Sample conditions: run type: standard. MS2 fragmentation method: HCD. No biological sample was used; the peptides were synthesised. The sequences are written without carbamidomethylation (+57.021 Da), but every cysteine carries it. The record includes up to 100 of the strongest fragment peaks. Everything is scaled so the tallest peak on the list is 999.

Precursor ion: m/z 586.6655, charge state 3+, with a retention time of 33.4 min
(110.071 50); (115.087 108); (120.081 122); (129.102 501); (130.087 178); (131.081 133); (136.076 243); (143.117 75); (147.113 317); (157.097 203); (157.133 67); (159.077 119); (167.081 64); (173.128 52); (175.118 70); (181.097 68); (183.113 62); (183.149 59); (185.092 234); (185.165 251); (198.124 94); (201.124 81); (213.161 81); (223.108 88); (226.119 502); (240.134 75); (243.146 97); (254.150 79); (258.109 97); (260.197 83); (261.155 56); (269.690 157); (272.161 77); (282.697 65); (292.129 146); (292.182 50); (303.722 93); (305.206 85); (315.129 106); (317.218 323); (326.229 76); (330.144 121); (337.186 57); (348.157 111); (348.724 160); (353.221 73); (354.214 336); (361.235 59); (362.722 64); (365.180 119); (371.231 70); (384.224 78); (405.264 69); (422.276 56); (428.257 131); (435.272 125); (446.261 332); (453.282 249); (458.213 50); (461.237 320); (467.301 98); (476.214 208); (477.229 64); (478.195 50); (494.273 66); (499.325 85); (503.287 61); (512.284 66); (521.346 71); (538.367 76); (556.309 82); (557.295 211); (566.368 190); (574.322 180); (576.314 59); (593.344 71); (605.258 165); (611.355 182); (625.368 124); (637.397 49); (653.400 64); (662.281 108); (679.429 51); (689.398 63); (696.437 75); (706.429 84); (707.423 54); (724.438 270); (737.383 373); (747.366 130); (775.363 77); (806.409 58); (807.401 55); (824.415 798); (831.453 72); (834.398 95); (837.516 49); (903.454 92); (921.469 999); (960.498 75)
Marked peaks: y1 = 147.113, y2 = 260.197, y3 = 317.218, y4 = 446.261, y5 = 574.322, y6 = 737.383, y7 = 824.415, y8 = 921.469, y8++ = 461.237, b2 = 226.119, b3 = 354.214, b4 = 453.282, b5 = 566.368, b6 = 653.400, b7 = 724.438, b7++ = 362.722, b8 = 837.516, y1-H2O = 129.102, y1-NH3 = 130.087, y5-H2O = 556.309, y5-NH3 = 557.295, y7-H2O = 806.409, y8-H2O = 903.454, b3-NH3 = 337.186, b4-H2O = 435.272, b7-H2O = 706.429, a2 = 198.124, a7 = 696.437, int(SA-CO) = 131.081, int(PS-CO) = 157.097, int(SA) = 159.077, int(PS-H2O) = 167.081, int(IS-CO) = 173.128, int(IS-H2O) = 183.113, int(PS) = 185.092, int(VI-CO) = 185.165, int(IS) = 201.124, int(VI) = 213.161, int(ISA-H2O) = 254.150, int(QE) = 258.109, int(ISA) = 272.161, int(YQ) = 292.129, int(QEG) = 315.129, int(PSY-H2O) = 330.144, int(PSY) = 348.157, int(VISA) = 371.231, int(PSYQ) = 476.214, int(YQEG) = 478.195, int(PSYQE) = 605.258, int(PSYQEG) = 662.281, immonium Y = 136.076
Proposed sequence: PQKVISALPSYQEGLK, near certain, 99%
Formula: C80H132N20O24
Mass error: +1.3 ppm
Explained intensity: 71%
Precursor neutral mass: 1756.975 Da
Order taken from the database: P1-Q2